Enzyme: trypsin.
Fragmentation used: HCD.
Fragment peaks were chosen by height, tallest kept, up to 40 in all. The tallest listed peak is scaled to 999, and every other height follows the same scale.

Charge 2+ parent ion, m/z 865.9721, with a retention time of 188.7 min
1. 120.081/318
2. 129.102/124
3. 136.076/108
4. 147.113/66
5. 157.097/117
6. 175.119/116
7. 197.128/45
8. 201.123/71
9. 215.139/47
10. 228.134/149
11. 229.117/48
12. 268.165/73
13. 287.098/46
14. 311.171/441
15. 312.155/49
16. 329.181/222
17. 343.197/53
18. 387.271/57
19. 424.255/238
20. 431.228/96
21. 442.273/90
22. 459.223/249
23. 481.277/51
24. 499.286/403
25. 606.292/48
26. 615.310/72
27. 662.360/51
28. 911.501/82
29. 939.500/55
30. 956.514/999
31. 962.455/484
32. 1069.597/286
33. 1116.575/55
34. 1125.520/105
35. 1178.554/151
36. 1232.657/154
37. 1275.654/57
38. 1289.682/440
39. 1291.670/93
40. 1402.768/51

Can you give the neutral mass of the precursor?
With 1.00728 as the proton mass, (m/z − 1.00728) × 2 = 1729.930 Da.

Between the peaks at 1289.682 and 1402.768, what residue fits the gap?
The residue mass of leucine or isoleucine (L/I) is 113.084, which matches the gap of 113.086.

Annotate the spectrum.
175.119: y1, 387.271: y3, 956.514: y8, 1069.597: y9, 1232.657: y10, 1289.682: y11, 1402.768: y12, 157.097: b1, 228.134: b2, 329.181: b3, 499.286: b5, 311.171: b3-H2O, 424.255: b4-H2O, 481.277: b5-H2O, 129.102: a1, 197.128: int(TL-H2O), 215.139: int(TL), 343.197: int(ATLG), 431.228: int(GYLP), 136.076: Y immonium

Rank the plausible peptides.
[Carbamyl]-IATLGYLPTQQDVLR
Estimated probability: 0.99

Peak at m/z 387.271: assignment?
m/z 387.271 represents y3, namely the last 3 residues (VLR), charge 1+.

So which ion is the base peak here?
mz=956.514; ion=y8; description=the last 8 residues (PTQQDVLR), charge 1+

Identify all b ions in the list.
b1, b2, b3 and b5.

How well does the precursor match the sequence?
theoretical_mz=865.9754; error=-3.8 ppm.